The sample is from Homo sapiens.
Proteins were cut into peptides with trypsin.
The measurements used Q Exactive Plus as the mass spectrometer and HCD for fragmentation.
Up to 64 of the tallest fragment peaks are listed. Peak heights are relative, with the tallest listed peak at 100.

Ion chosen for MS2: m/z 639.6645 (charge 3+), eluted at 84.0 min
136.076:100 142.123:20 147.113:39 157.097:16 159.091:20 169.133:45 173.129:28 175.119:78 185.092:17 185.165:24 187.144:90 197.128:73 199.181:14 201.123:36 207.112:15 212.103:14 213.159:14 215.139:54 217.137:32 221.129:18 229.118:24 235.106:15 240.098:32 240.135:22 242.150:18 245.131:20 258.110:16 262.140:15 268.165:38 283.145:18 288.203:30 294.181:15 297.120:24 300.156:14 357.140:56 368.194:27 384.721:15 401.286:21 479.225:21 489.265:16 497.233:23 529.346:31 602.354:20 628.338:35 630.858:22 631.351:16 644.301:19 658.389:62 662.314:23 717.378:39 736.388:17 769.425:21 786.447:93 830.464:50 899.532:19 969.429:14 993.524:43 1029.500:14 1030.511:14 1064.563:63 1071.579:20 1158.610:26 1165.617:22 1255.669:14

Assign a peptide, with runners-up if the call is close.
EQGVTFPSGDIQEQLIR (secure)

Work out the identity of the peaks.
y1 175.119
b2-H2O 240.098
b2 258.110
y2 288.203
b3-H2O 297.120
PSGD internal 357.140
y6-H2O++ 384.721
y3 401.286
b5-H2O 497.233
y4 529.346
y11++ 628.338
b6-H2O 644.301
y5 658.389
b6 662.314
y6-NH3 769.425
y6 786.447
y7 899.532
y9 1071.579
y10 1158.610
y11 1255.669

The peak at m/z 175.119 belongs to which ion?
What appears at m/z 175.119 is y1, namely the last residue (R), charge 1+.

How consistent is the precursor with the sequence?
Using the theoretical m/z of 639.6619, one obtains an error of +4.0 ppm.

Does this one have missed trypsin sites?
It has none.

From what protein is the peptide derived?
Fatty acid synthase (FASN, P49327), residues 258 to 274.